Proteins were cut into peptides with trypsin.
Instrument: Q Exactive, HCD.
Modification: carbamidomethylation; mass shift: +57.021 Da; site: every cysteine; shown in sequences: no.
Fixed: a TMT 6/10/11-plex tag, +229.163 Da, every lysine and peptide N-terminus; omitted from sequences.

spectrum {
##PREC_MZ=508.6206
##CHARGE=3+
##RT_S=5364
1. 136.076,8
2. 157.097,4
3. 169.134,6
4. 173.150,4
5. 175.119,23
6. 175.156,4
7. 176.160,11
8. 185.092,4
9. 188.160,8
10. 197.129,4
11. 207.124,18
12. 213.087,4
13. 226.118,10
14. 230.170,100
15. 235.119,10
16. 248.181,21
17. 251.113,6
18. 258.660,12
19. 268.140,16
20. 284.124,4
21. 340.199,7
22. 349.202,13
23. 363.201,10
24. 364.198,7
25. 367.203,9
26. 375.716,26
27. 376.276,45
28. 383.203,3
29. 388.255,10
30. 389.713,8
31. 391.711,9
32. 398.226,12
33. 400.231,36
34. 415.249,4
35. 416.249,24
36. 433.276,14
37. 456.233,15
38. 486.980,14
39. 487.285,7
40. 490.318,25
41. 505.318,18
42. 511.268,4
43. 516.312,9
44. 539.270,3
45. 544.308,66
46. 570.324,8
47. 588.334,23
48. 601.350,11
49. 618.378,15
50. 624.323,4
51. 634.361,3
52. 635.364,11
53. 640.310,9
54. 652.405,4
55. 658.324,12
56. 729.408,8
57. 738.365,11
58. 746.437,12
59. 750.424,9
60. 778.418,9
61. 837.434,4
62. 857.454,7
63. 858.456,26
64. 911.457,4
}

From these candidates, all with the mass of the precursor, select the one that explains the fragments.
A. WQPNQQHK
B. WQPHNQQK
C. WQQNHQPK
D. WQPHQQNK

D, sequence WQPHQQNK. b and y ions matched to peaks: 3 for A, 6 for B, 3 for C and 8 for D.

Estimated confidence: confident
Assigned peaks:
230.170 intact tag
376.276 y1
388.255 a1
389.713 b4 2+
416.249 b1
490.318 y2
516.312 a2
544.308 b2
601.350 y3-NH3
618.378 y3
729.408 y4-NH3
746.437 y4
750.424 a4
778.418 b4